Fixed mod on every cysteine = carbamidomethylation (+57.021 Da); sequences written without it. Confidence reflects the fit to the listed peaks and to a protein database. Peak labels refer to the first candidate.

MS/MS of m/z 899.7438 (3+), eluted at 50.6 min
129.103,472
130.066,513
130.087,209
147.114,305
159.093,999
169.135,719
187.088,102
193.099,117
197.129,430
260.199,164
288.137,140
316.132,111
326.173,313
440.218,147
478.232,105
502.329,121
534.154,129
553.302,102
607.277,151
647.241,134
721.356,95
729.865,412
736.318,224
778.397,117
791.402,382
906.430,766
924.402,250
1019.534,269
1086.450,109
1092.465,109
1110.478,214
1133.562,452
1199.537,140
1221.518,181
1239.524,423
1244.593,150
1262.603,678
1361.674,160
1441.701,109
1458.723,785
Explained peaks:
| m/z | ion |
|---|---|
| 147.114 | y1 +K |
| 260.199 | y2 +I |
| 502.329 | y4 +EL |
| 791.402 | y6 +CE |
| 906.430 | y7 +D |
| 1133.562 | y9 +NL |
| 1262.603 | y10 +E |
| 1361.674 | y11 +V |
| 1458.723 | y12 +P |
| 729.865 | y12++ |
| 478.232 | b4 |
| 607.277 | b5 +E |
| 736.318 | b6 +E |
| 924.402 | b8 +ST |
| 1110.478 | b9 +W |
| 1239.524 | b10 +E |
| 129.103 | y1-H2O |
| 130.087 | y1-NH3 |
| 1244.593 | y10-H2O |
| 1441.701 | y12-NH3 |
| 721.356 | y12-NH3++ |
| 1092.465 | b9-H2O |
| 1221.518 | b10-H2O |
| 193.099 | a2 |
| 169.135 | int. PV-CO |
| 197.129 | int. PV |
| 288.137 | int. TW |
| 316.132 | int. WE |
| 326.173 | int. EPV |
| 440.218 | int. PVEN |
| 534.154 | int. DCEE |
| 553.302 | int. PVENL |
| 159.093 | imm(W) |
Sequence: GYKEEESTWEPVENLDCEELIK (99%)
PTMs: only the fixed ones; Formula: C117H177N27O44S; Calculated monoisotopic mass: 2696.2163 Da; Mass error: -2.5 ppm; Share of listed intensity explained: 88%; Bonds covered: 14 of 21; Protein: Chromobox protein homolog 5-like (LOC113501551, A0A7E5WD08); Protein's organism: Trichoplusia ni

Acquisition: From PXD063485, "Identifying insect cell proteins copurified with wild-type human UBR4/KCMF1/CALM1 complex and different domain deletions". The sample was prepared from Trichoplusia ni. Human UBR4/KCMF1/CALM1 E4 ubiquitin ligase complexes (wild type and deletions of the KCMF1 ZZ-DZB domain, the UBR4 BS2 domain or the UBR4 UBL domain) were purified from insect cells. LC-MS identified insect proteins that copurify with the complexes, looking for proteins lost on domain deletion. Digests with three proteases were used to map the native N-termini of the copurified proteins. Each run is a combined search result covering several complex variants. The sample: strain: High Five cells; material: purified recombinant human UBR4/KCMF1/CALM1 complex with copurified insect proteins; extract: HisTrap affinity and size-exclusion purification. The protease used was trypsin. The mass spectrometer used was Orbitrap Exploris 480, with HCD as the fragmentation method.